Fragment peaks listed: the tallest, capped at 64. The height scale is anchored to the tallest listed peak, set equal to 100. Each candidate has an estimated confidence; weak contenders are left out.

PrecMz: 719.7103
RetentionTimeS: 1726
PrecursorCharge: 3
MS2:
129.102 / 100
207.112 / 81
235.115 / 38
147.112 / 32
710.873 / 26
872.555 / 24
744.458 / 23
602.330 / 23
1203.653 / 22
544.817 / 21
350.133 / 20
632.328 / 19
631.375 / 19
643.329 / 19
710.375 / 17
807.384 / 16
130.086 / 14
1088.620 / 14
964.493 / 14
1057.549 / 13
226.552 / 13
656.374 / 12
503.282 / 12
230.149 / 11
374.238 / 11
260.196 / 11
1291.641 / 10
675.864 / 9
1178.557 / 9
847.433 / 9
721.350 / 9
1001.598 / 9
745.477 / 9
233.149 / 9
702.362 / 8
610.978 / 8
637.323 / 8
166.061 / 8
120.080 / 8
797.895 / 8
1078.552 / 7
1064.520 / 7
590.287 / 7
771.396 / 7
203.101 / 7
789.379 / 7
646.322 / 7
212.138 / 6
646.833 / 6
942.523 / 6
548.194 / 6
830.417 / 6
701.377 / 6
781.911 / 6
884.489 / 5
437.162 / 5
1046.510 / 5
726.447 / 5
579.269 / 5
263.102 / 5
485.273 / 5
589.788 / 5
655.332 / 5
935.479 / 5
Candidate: TKPHMNVGTIGHIDHGKTTL 0.90
PTMs: none; Molecular formula: C93H153N29O28S; Bonds covered: 9 of 19; Source protein: Elongation factor Tu (tuf, H9UD99); Residues: 9-28; Taxon: Fervidobacterium pennivorans; Observed mass: 2156.109 Da; Specificity: one end was not made by the enzyme
Fragment ions: 212.138 b2-H2O, 230.149 b2, 233.149 y2, 610.978 y17^3, 637.323 b12^2, 643.329 y18^3, 656.374 y6, 771.396 y7, 781.911 y15^2, 847.433 y16^2, 884.489 y8, 964.493 y18^2, 1078.552 y10

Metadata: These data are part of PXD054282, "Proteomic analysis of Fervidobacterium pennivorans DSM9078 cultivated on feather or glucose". Source species: Fervidobacterium pennivorans DSM 9078. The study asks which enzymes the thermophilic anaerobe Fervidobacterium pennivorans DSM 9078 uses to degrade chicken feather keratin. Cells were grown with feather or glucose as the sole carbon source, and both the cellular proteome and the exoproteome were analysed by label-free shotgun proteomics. Protease for the digest: trypsin. Instrument | Orbitrap Exploris 480.